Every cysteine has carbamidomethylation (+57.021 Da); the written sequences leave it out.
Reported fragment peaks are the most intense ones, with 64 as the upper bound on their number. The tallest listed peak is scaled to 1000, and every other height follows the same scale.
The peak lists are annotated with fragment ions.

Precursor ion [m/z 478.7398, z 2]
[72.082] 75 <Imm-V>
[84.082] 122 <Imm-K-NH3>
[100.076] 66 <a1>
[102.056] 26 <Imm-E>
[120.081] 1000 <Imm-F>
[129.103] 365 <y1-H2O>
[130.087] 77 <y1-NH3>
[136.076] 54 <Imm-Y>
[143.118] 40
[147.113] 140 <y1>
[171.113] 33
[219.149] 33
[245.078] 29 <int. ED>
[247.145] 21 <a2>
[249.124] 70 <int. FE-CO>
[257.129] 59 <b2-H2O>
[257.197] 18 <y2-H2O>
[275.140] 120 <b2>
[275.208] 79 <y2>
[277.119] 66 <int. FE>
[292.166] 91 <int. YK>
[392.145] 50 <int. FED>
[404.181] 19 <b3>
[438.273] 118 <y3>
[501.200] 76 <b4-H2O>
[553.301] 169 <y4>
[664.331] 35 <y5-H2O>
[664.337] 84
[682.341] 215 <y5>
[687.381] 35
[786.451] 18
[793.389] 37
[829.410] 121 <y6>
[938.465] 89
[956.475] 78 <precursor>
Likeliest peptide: [+27.9949]-VFEDYKK [leaning, 80%]; else another sequence or form [doubtful, 20%]

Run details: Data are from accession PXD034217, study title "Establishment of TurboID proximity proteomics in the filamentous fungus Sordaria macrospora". Sampled organism(s): Sordaria macrospora. Experimental condition: material: mycelium; medium: Sordaria Westergaard's medium with 50 nM biotin and 40 mg/L arginine; time: 4 days growth; treatment: biotin boost 10 µM, 30 min; extract: biotin affinity purification (Strep-Tactin). Peptides were generated by digestion with trypsin. The measurements were made on Q Exactive HF. Fragments with a clear isotope pattern were recalculated as singly charged ions.